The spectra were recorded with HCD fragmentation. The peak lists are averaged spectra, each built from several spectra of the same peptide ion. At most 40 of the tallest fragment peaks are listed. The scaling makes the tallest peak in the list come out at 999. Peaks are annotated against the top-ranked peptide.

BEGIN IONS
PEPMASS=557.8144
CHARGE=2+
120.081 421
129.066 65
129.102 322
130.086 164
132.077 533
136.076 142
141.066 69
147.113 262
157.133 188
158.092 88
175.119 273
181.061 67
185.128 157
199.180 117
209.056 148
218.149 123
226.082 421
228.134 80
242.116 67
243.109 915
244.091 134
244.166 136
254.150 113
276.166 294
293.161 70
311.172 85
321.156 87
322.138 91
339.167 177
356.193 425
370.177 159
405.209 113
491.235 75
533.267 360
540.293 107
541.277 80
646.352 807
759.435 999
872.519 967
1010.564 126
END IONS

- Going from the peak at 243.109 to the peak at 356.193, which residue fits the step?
  The spacing comes out at 113.084. That corresponds to leucine or isoleucine (L/I), residue mass 113.084.

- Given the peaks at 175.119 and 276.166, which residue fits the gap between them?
  Gap 101.047: threonine (T), residue mass 101.048.

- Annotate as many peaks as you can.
  175.12 is y1, 276.17 is y2, 405.21 is y3, 533.27 is y4, 646.35 is y5, 759.44 is y6, 872.52 is y7, 243.11 is b2, 356.19 is b3, 158.09 is y1-NH3, 226.08 is b2-NH3, 339.17 is b3-NH3

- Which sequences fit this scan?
  * NQLLLQETR (secure)